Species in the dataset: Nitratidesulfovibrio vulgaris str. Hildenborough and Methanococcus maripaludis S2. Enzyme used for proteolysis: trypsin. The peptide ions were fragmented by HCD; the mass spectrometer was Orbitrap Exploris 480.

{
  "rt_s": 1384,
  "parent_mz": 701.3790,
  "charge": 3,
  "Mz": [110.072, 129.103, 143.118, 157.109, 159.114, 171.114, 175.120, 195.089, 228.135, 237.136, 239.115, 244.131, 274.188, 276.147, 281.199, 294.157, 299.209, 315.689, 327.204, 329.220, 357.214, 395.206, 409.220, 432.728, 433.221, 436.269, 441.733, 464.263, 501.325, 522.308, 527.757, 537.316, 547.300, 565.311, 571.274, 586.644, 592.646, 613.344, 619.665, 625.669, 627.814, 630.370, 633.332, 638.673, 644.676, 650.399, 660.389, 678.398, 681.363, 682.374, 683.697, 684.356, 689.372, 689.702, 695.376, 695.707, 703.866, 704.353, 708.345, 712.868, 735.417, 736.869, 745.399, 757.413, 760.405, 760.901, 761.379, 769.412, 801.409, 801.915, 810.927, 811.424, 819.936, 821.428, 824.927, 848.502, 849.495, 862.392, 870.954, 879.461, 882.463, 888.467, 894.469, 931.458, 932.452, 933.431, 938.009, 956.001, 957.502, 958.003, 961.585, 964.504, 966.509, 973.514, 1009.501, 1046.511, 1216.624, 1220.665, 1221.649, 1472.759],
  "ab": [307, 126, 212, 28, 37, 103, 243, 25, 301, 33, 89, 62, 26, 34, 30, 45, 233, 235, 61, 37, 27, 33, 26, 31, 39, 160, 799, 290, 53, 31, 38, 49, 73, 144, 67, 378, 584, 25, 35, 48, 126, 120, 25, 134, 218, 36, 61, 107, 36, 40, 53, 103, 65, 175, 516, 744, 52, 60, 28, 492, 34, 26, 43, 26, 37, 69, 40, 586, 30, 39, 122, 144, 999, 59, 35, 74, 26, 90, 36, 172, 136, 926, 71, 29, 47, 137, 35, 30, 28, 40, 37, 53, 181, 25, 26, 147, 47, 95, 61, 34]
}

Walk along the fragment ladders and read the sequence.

Neutral mass 2101.115 Da (precursor m/z 701.3790, 3+).

y ions: C-terminus first, starting mass water plus a proton (19.018):
y1 175.120: +156.102 = R
y 501.325: +326.205 = a gap that this step does not resolve
y 630.370: +129.045 = E
y 745.399: +115.029 = D
y 882.463: +137.064 = H
Mass difference, last y ion to MH+: 1219.66 = a gap that this step does not resolve

b series, read from the N-terminus, beginning at a proton (1.007):
b2 171.114: +170.107 = a gap, perhaps A + V, or G + L/I
b3 228.135: +57.021 = G
b4 327.204: +99.069 = V
b5 464.263: +137.059 = H
b6 565.311: +101.048 = T
b7 678.398: +113.087 = L/I
b8 735.417: +57.019 = G
b9 848.502: +113.085 = L/I
b10 961.585: +113.083 = L/I
b 1220.665: +259.080 = a gap, perhaps M + Q
b 1472.759: +252.094 = a gap, perhaps D + H

Together the steps give <gap 170.107>GVHTLGLL<gap 259.080>HDE<gap 326.205>R, with each open stretch written as its mass. Any L could be I.

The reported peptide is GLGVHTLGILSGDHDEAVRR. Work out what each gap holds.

Gap 170.107 -> GL (170.106)
Gap 259.080 -> SGD (259.080)
Gap 326.205 -> AVR (326.207)
The peptide's calculated mass is 2101.103 Da.

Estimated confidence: very strong, 99%
Marked peaks:
m/z 175.12: y1
m/z 501.33: y4
m/z 630.37: y5
m/z 315.69: y5++
m/z 745.40: y6
m/z 882.46: y7
m/z 441.73: y7++
m/z 527.76: y9++
m/z 571.27: y10++
m/z 627.81: y11++
m/z 684.36: y12++
m/z 712.87: y13++
m/z 769.41: y14++
m/z 819.94: y15++
m/z 888.47: y16++
m/z 625.67: y17+++
m/z 966.51: y18++
m/z 644.68: y18+++
m/z 682.37: y19+++
m/z 171.11: b2
m/z 228.14: b3
m/z 327.20: b4
m/z 464.26: b5
m/z 565.31: b6
m/z 678.40: b7
m/z 735.42: b8
m/z 848.50: b9
m/z 961.59: b10
m/z 1220.67: b13
m/z 1472.76: b15
m/z 801.41: b16++
m/z 964.50: b19++
m/z 157.11: y1-H2O
m/z 613.34: y5-NH3
m/z 432.73: y7-H2O++
m/z 433.22: y7-NH3++
m/z 703.87: y13-H2O++
m/z 704.35: y13-NH3++
m/z 760.41: y14-H2O++
m/z 760.90: y14-NH3++
m/z 810.93: y15-H2O++
m/z 811.42: y15-NH3++
m/z 879.46: y16-H2O++
m/z 957.50: y18-H2O++
m/z 958.00: y18-NH3++
m/z 547.30: b6-H2O
m/z 660.39: b7-H2O
m/z 956.00: b19-NH3++
m/z 143.12: a2
m/z 299.21: a4
m/z 436.27: a5
m/z 537.32: a6
m/z 650.40: a7
m/z 695.38: parent-H2O+++
m/z 695.71: parent-NH3+++
m/z 237.14: int VH
m/z 239.12: int HT
m/z 294.16: int GVH
m/z 395.21: int GVHT
m/z 409.22: int HTLG
m/z 110.07: H immonium
m/z 801.92: b16++ 13C
Apparently also in the isolation window: SVGILATENEDVR (2+), giving b3 244.13, y2 274.19, b4 357.21, y7 862.39, y8 933.43, y9 1046.51, y11 1216.62